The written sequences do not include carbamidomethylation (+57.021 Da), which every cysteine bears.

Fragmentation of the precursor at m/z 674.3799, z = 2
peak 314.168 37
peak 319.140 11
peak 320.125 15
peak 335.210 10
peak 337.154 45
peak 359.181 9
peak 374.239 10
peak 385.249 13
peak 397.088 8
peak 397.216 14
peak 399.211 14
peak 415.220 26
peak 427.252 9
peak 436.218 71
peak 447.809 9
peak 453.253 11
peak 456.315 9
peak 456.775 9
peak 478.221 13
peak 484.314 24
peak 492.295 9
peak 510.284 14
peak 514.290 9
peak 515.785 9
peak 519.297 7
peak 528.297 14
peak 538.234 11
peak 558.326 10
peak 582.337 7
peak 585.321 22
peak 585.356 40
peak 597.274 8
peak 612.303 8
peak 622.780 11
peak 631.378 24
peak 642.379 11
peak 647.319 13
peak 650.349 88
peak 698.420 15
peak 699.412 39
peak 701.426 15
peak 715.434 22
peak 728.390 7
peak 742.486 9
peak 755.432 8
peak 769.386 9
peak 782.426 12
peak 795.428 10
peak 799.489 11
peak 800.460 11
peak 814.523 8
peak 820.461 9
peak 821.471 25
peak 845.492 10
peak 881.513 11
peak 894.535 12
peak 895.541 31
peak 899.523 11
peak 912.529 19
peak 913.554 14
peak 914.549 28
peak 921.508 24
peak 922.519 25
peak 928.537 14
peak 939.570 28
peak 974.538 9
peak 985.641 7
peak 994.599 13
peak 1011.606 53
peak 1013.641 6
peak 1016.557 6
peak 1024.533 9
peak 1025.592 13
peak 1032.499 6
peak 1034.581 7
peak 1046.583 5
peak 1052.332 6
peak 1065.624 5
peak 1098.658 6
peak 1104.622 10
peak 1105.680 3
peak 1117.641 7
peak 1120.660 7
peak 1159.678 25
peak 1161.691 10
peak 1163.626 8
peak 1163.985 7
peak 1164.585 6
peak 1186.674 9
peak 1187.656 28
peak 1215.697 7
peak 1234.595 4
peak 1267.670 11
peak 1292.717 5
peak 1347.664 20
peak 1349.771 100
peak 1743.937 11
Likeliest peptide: ALELTGLK(hib)VFGN
Confidence: 90%
Alternative assignments: none
Elemental formula: C62H102N14O19; Calculated mass: 1346.7446 Da; Bond coverage: 9 of 11; Observed mass: 1346.745 Da; Termini: one end was not made by the enzyme
Fragment matches: b3 (314.168), y3-H2O (319.140), y3-NH3 (320.125), y3 (337.154), b4 (427.252), y4 (436.218), b8^2 (456.775), GLK(hib)V internal (484.314), b5-H2O (510.284), b5 (528.297), b6 (585.321), y5 (650.349), b7 (698.420), y7 (820.461), b8-H2O (894.535), b8 (912.529), y8 (921.508), y8 M+1 (922.519), b9-NH3 (994.599), b9 (1011.606), y9 (1034.581), y10 (1163.626), b11 (1215.697)

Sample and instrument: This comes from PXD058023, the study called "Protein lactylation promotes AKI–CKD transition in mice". The sample analysed here came from Mus musculus. Sample details: material: kidney. The peptides result from digestion with trypsin. The instrument was timsTOF Pro. Note that fragments of known charge are reported as if singly charged.